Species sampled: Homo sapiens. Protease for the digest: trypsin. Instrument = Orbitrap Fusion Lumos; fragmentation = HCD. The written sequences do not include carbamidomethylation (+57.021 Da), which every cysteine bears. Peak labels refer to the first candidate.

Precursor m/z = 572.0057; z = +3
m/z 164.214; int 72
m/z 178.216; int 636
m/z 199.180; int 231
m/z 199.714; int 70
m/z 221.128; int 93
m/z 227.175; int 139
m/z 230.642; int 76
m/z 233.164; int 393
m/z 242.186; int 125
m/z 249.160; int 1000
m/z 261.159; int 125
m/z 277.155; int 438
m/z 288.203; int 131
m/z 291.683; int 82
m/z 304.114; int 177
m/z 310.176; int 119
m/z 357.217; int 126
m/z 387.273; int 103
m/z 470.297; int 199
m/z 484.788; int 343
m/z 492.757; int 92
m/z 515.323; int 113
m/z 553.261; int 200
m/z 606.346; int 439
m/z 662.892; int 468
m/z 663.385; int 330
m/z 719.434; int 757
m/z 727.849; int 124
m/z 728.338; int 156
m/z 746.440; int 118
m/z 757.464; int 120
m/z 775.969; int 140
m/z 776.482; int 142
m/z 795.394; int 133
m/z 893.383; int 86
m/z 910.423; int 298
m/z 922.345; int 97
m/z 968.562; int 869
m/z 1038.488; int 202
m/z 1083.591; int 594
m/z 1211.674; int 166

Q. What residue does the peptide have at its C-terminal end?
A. R, arginine.

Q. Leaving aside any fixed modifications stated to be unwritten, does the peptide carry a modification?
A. Yes. To report: a diglycine remnant of ubiquitin on K9.

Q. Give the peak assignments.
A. y2 +IR at 288.203, y3 +V at 387.273, y4 +Q at 515.323, y5 +K(gg) at 757.464, y7 +PN at 968.562, y7²⁺ at 484.788, y8 +D at 1083.591, y9 +K at 1211.674, y9²⁺ at 606.346, y10²⁺ +L at 662.892, y11²⁺ +I at 719.434, y12²⁺ +L at 775.969, b2 +YL at 277.155, b6 at 746.440, a2 at 249.160, int LI-CO at 199.180, int LI at 227.175, int LK at 242.186, int ILKD at 470.297

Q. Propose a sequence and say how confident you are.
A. YLILKDPNK(gg)QVIR
ID confidence: confident

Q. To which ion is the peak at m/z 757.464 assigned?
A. m/z 757.464 is labelled y5, which refers to the last 5 residues (KQVIR), charge 1+.

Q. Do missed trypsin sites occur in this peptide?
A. missed=1; after K5.

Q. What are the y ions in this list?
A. y2, y3, y4, y5, y7, y8, y9, y10, y11 and y12.

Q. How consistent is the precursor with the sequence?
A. Calculated m/z 572.0052 implies an error of +0.9 ppm.